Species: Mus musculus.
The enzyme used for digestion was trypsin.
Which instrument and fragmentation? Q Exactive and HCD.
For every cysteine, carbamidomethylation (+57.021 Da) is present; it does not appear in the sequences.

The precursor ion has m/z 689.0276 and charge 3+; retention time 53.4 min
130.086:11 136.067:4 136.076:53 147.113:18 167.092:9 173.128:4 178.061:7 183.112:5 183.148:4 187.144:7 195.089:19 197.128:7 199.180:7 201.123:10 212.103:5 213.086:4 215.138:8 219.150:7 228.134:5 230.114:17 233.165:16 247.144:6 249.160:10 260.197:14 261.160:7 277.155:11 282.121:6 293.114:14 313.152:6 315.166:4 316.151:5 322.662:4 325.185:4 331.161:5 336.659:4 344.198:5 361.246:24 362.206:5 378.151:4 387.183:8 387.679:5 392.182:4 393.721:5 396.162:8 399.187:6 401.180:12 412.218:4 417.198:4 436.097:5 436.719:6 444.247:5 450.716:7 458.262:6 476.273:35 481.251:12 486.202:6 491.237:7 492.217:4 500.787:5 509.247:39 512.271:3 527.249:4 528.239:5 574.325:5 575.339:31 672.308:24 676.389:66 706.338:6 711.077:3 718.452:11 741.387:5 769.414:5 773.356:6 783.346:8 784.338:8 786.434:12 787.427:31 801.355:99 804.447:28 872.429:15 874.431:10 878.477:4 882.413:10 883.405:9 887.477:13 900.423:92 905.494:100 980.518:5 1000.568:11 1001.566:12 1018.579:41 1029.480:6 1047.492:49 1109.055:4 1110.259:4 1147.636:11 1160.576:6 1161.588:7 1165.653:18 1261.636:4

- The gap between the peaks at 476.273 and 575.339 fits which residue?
  The spacing comes out at 99.066. That corresponds to valine (V), residue mass 99.068.

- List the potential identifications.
  GHSNIYEVFLTQTVDTLK
Est. probability: 0.99
Not ruled out: nothing close

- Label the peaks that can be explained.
  y1-NH3 130.09 | immonium Y 136.08 | y1 147.11 | a2 167.09 | int TV-CO 173.13 | int TV-H2O 183.11 | int LT-CO 187.14 | b2 195.09 | int LT-H2O 197.13 | int TV 201.12 | int TQ-H2O 212.10 | int LT 215.14 | int VF-CO 219.15 | int NI 228.13 | int TQ 230.11 | int FL-CO 233.17 | int VF 247.14 | int IY-CO 249.16 | y2 260.20 | int FL 261.16 | int IY 277.16 | b3 282.12 | int YE 293.11 | int TQT-H2O 313.15 | int SNI 315.17 | int TVD 316.15 | int TQT 331.16 | b6^2+ 336.66 | int FLT-H2O 344.20 | y3 361.25 | int FLT 362.21 | b4-H2O 378.15 | int YEV 392.18 | y7-H2O^2+ 393.72 | b4 396.16 | b7^2+ 401.18 | int TVDT 417.20 | y8-H2O^2+ 444.25 | b8^2+ 450.72 | y4-H2O 458.26 | y4 476.27 | a5 481.25 | b5-H2O 491.24 | b5-NH3 492.22 | y9-H2O^2+ 500.79 | b5 509.25 | y10-H2O^2+ 574.33 | y5 575.34 | b6 672.31 | y6 676.39 | a7 773.36 | b7-H2O 783.35 | y7-H2O 786.43 | y7-NH3 787.43 | b7 801.36 | y7 804.45 | a8 872.43 | b8-H2O 882.41 | b8-NH3 883.41 | y8-H2O 887.48 | b8 900.42 | y8 905.49 | y9-H2O 1000.57 | y9-H2O 13C 1001.57 | y9 1018.58 | b9-H2O 1029.48 | b9 1047.49 | y10-H2O 1147.64 | b10 1160.58 | b10 13C 1161.59 | y10 1165.65 | b11 1261.64

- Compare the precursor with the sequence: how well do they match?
  The deviation from the calculated m/z of 689.0249 is +4.0 ppm.

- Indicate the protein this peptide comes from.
  Ubiquitin-like protein ISG15 (Isg15, Q64339), residues 89 to 106.